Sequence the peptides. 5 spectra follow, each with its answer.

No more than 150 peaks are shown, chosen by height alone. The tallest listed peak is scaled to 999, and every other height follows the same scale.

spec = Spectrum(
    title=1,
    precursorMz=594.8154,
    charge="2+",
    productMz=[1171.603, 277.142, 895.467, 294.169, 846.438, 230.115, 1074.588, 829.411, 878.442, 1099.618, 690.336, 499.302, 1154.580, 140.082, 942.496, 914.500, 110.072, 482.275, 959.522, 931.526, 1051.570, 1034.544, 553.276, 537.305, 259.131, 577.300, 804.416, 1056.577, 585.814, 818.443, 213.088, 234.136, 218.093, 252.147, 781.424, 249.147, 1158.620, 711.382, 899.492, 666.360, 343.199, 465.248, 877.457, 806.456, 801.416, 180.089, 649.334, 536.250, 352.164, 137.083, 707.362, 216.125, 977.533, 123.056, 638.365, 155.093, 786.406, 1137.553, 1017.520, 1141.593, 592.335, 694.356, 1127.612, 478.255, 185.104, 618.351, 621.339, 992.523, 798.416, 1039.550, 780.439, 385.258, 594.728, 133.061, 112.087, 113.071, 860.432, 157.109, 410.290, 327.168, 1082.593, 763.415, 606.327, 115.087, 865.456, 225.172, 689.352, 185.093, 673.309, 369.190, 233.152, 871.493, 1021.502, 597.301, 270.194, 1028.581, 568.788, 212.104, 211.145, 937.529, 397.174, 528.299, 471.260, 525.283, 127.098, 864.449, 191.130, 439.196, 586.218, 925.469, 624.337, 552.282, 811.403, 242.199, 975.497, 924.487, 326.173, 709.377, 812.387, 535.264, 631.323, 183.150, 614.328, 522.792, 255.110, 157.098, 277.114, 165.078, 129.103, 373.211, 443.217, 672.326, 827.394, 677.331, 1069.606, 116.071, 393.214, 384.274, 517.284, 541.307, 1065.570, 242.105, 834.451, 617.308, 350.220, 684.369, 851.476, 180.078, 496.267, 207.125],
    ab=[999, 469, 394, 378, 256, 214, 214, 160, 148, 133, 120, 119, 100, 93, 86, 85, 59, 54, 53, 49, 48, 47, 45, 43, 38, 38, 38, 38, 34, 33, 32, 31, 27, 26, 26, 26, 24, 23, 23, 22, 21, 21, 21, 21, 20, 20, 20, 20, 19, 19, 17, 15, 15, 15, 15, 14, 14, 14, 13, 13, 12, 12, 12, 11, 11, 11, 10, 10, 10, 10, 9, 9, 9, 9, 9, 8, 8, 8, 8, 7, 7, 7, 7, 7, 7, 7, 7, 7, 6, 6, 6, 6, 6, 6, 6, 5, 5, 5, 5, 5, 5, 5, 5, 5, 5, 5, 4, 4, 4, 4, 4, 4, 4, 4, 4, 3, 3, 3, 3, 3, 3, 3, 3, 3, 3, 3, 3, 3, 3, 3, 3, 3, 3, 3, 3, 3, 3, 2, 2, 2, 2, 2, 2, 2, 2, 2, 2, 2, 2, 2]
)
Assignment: HRPSPDRLPN [99%]
Annotation:
mz,ion
110.072,immonium H
112.087,immonium R-NH3
133.061,y1
157.098,int(PS-CO)
183.150,int(LP-CO)
185.093,int(PS)
211.145,int(LP)
212.104,y2-H2O
213.088,y2-NH3
230.115,y2
242.199,int(RL-CO)
270.194,int(RL)
277.142,b2-NH3
294.169,b2
326.173,y3-NH3
343.199,y3
369.190,int(PDR)
373.211,b3-H2O
397.174,int(PSPD)
471.260,b8-H2O++
478.255,b4
482.275,y4-NH3
499.302,y4
517.284,y9-H2O++
553.276,int(PSPDR)
585.814,precursor-H2O++
597.301,y5-NH3
614.328,y5
666.360,int(PSPDRL)
672.326,b6-H2O
673.309,b6-NH3
690.336,b6
694.356,y6-NH3
711.382,y6
798.416,y7
818.443,a7
829.411,b7-NH3
846.438,b7
877.457,y8-H2O
878.442,y8-NH3
895.467,y8
931.526,a8
942.496,b8-NH3
959.522,b8
1028.581,a9
1034.544,y9-NH3
1039.550,b9-NH3
1051.570,y9
1056.577,b9

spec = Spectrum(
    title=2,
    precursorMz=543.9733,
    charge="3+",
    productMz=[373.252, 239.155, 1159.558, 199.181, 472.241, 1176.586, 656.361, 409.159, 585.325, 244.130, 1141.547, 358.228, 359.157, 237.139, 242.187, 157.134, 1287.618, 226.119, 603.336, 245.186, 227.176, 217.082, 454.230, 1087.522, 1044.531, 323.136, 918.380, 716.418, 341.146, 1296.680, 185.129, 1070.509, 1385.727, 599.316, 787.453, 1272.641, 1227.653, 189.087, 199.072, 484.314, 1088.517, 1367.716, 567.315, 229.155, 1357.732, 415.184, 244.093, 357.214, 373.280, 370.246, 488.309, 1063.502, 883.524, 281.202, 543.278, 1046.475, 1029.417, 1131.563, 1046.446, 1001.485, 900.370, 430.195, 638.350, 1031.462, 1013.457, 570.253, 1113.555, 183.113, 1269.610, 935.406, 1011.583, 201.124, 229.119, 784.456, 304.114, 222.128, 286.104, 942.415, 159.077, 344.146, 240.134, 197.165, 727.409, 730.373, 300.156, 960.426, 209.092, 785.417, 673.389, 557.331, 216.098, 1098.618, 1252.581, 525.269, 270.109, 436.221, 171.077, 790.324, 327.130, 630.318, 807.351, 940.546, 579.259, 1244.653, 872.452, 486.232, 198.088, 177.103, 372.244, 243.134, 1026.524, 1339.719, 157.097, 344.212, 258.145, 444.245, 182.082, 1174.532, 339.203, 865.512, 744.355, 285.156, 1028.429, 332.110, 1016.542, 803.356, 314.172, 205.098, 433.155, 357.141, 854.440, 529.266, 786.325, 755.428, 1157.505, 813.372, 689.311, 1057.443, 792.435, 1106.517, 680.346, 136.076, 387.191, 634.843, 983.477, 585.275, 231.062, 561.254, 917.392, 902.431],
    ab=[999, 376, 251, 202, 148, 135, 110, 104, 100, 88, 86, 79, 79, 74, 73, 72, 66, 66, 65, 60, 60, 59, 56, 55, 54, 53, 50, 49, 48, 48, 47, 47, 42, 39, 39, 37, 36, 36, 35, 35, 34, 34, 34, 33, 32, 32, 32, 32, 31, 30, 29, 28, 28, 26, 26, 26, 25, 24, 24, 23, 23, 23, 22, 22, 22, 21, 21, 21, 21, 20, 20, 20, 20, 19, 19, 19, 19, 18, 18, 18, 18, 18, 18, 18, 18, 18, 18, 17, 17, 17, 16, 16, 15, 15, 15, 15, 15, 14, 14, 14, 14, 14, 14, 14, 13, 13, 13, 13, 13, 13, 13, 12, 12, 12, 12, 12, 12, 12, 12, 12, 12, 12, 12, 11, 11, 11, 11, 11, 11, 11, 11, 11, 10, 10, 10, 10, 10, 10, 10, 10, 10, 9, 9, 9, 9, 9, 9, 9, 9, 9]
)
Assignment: LIKEGDKVGASESALL [90%]
Annotation:
mz,ion
199.181,a2
227.176,b2
245.186,y2
484.314,b4
638.350,b6-H2O
656.361,b6
784.456,b7
865.512,b8-H2O
883.524,b8
940.546,b9
1011.583,b10
1098.618,b11
1227.653,b12
1296.680,b13-H2O
1357.732,a14
1367.716,b14-H2O
1385.727,b14

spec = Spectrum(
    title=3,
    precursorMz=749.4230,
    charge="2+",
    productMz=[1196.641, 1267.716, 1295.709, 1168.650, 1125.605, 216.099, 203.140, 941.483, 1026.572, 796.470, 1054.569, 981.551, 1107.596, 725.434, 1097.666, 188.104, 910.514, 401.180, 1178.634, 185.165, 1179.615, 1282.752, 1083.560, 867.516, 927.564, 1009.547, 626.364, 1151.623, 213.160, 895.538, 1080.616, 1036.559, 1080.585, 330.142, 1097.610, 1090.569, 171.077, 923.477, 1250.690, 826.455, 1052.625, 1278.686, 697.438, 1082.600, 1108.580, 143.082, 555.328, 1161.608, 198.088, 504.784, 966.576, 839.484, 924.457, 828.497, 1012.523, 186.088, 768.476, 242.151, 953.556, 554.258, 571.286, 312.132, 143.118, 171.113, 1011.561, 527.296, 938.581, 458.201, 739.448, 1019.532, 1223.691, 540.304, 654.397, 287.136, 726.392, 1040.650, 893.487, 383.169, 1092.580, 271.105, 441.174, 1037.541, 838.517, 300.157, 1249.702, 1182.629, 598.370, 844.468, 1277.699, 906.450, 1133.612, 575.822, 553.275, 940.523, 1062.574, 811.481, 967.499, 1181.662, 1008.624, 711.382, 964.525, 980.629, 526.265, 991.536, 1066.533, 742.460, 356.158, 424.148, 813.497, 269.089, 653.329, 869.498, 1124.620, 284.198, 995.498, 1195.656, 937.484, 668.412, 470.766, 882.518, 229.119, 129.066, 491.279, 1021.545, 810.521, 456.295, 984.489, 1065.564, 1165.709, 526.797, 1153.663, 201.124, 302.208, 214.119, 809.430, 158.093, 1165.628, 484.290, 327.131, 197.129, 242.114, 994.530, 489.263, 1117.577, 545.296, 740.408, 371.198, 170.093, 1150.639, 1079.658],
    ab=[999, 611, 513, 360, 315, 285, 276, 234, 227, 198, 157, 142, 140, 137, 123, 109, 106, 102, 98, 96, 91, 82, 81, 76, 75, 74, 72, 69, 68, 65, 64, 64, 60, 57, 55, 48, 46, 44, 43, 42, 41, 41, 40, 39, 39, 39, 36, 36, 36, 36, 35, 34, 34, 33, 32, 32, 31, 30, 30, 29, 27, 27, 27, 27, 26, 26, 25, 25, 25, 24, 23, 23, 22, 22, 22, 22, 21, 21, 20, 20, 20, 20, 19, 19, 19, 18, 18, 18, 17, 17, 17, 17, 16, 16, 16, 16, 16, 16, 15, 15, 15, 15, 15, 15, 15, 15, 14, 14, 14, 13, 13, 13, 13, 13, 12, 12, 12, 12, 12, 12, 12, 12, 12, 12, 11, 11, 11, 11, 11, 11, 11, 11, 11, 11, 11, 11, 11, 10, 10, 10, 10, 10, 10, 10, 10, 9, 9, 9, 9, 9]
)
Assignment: NTNAGIVRDLAAVIA [99%]
Annotation:
mz,ion
129.066,int(AG)
143.082,int(AA)
143.118,int(GI-CO)
158.093,int(NA-CO)
171.113,int(GI)
185.165,int(IV-CO)
186.088,int(NA)
188.104,a2
198.088,b2-H2O
201.124,int(DL-CO)
203.140,y2
213.160,int(IV)
216.099,b2
229.119,int(DL)
242.151,int(AGI)
284.198,y3-H2O
287.136,int(TNA)
300.157,int(DLA)
302.208,y3
312.132,b3-H2O
330.142,b3
383.169,b4-H2O
401.180,b4
441.174,b5-NH3
458.201,b5
484.290,int(IVRD)
553.275,b6-H2O
554.258,b6-NH3
571.286,b6
653.329,b7-NH3
809.430,b8-NH3
826.455,b8
828.497,y8
923.477,b9-H2O
924.457,b9-NH3
927.564,y9
941.483,b9
1026.572,a10
1036.559,b10-H2O
1037.541,b10-NH3
1040.650,y10
1054.569,b10
1079.658,y11-H2O
1097.610,a11
1097.666,y11
1107.596,b11-H2O
1108.580,b11-NH3
1125.605,b11
1168.650,a12
1178.634,b12-H2O
1179.615,b12-NH3
1196.641,b12
1267.716,a13
1277.699,b13-H2O
1278.686,b13-NH3
1282.752,y13
1295.709,b13

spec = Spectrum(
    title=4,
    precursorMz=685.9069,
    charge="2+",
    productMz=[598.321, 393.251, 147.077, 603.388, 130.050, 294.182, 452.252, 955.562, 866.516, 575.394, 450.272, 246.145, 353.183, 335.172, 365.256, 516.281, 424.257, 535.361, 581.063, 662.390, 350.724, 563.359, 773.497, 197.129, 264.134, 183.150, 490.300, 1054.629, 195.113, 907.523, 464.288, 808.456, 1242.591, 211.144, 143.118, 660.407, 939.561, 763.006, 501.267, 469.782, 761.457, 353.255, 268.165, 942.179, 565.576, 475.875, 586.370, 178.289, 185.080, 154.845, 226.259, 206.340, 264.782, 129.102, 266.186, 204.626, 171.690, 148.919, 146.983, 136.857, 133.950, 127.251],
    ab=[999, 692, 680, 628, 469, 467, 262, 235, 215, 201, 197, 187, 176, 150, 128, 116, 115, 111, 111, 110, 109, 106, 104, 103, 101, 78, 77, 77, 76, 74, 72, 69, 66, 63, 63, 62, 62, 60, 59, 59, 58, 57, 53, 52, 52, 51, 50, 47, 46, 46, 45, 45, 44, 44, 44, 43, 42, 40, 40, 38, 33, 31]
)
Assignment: GIPPVVPLPPSAVQ [99%]
Annotation:
mz,ion
130.050,y1-NH3
143.118,a2
147.077,y1
246.145,y2
268.165,b3
294.182,int(PPV)
353.183,int(PPSA)
393.251,int(PPVV)
452.252,int(PPSAV)
464.288,b5
490.300,int(PPVVP)
501.267,y5
535.361,a6
563.359,b6
598.321,y6
603.388,int(PPVVPL)
660.407,b7
773.497,b8
808.456,y8
907.523,y9
1054.629,b11

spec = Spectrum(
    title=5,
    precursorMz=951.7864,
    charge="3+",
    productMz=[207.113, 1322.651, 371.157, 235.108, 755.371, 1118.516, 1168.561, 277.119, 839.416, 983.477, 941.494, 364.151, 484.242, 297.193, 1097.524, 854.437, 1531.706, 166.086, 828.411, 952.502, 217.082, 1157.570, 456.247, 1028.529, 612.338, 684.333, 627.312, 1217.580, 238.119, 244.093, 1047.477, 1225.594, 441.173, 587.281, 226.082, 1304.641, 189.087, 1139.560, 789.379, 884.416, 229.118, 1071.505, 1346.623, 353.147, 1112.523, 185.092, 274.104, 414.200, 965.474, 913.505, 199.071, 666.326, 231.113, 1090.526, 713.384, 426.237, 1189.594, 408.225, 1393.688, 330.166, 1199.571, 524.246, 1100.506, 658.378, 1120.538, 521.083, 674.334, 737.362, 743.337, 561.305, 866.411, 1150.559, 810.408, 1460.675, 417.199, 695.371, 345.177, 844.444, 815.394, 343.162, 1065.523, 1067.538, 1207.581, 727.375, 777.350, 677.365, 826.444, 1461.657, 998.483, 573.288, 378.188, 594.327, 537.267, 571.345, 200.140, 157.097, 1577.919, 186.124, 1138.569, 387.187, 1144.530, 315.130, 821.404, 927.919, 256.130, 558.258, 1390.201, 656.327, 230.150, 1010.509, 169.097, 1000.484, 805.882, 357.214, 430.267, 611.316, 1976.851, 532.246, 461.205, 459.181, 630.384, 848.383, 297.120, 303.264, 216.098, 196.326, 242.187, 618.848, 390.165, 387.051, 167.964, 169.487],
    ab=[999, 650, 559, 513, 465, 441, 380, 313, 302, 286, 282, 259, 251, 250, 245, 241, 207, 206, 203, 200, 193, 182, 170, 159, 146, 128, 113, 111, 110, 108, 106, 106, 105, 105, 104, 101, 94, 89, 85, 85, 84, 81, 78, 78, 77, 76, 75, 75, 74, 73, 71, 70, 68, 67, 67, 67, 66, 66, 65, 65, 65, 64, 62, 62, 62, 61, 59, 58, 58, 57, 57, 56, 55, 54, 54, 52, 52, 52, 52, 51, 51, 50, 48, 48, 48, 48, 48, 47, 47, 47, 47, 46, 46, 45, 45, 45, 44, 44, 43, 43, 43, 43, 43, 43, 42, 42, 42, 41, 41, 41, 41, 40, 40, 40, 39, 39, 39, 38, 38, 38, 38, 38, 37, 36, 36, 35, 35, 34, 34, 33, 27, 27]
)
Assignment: SFEPAKEGGSGAVENAPSADIKTDLSEF [99%]
Annotation:
mz,ion
157.097,int(PS-CO)
166.086,y1
169.097,int(PA)
185.092,int(PS)
189.087,int(TD-CO)
199.071,int(TD-H2O)
200.140,int(AK)
207.113,a2
216.098,int(SGA)
217.082,int(TD)
226.082,int(EN-H2O)
229.118,int(VE)
230.150,int(KT)
235.108,b2
238.119,int(APS-H2O)
242.187,int(IK)
244.093,int(EN)
256.130,int(APS)
274.104,int(SAD)
277.119,y2-H2O
297.120,int(ENA-H2O)
297.193,int(PAK)
315.130,int(ENA)
330.166,int(TDL)
343.162,int(VEN)
345.177,int(KTD)
357.214,int(DIK)
364.151,b3
371.157,int(PSAD)
387.187,int(SADI)
414.200,int(AVEN)
417.199,int(TDLS)
426.237,int(EPAK)
461.205,b4
484.242,int(PSADI)
524.246,b11++
532.246,b5
612.338,int(PSADIK)
789.379,b7
805.882,b17-H2O++
821.404,y7-H2O
839.416,y7
1047.477,b11
1067.538,y9
1090.526,a12
1097.524,y22++
1100.506,b12-H2O
1118.516,b12
1138.569,y10
1189.594,a13
1199.571,b13-H2O
1207.581,y11-H2O
1217.580,b13
1225.594,y11
1304.641,y12-H2O
1322.651,y12
1346.623,b14
1393.688,y13
1460.675,b15
1531.706,b16

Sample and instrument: Sample: Caenorhabditis elegans. The study asks whether the disordered C-terminal domain of the synaptonemal complex protein SYP-4 carries phosphorylation sites that regulate meiotic crossovers in C. elegans. HA-tagged SYP-4 was immunoprecipitated from meiotic nuclei of synchronised young adults (three biological replicates; two trypsin-digested, one chymotrypsin-digested) and analysed for phosphosites. There are no treatment or genotype comparisons. The proteins were cleaved with chymotrypsin.